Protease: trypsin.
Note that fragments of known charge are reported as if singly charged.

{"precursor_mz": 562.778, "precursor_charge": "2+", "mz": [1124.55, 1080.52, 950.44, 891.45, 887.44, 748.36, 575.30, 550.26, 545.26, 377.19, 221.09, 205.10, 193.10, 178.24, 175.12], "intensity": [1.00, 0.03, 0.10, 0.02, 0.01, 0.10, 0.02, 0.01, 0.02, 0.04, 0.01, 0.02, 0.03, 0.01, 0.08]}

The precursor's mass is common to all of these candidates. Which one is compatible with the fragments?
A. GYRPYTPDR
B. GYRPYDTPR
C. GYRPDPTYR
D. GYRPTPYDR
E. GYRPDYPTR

Choice D, GYRPTPYDR. Ion types: b and y; matched: 5 for A, 5 for B, 5 for C, 7 for D and 5 for E.

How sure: confident
Assignments: 175.12 -> y1, 193.10 -> a2, 221.09 -> b2, 377.19 -> b3, 550.26 -> y4, 575.30 -> b5, 748.36 -> y6, 887.44 -> y7-NH3, 950.44 -> b8, 1124.55 -> precursor